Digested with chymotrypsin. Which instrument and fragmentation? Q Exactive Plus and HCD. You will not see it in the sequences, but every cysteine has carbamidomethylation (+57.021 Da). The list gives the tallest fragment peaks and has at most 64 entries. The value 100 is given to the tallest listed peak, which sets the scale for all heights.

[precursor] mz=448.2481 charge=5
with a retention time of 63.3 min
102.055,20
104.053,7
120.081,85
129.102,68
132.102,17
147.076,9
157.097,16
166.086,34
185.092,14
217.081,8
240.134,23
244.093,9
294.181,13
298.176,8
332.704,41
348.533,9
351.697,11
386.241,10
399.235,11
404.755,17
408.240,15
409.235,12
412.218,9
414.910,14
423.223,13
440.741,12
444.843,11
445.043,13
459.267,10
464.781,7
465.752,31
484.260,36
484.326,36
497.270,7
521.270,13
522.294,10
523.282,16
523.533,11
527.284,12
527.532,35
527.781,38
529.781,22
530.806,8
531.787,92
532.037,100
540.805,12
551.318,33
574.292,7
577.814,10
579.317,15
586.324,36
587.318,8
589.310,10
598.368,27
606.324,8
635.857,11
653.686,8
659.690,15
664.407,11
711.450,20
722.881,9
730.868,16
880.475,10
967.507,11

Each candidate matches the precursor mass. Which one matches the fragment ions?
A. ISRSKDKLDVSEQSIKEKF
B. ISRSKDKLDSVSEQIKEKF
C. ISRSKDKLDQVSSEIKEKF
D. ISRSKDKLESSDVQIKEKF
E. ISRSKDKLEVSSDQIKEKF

Option: C; peptide: ISRSKDKLDQVSSEIKEKF.

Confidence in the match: 0.99
Fragment ions: 102.055: Imm-E, 120.081: Imm-F, 166.086: y1, 294.181: y2, 332.704: y5++, 348.533: b9+++, 386.241: KEK internal, 399.235: b7-H2O++, 408.240: b7++, 423.223: y3, 440.741: y7++, 444.843: parent-NH3^5, 445.043: parent-NH3^5 isotope, 459.267: SRSK internal, 464.781: b8++, 484.260: y8++, 522.294: b9++, 551.318: y4, 577.814: b10-NH3++, 586.324: b10++, 589.310: y10-NH3++, 635.857: b11++, 664.407: y5, 880.475: y7, 967.507: y8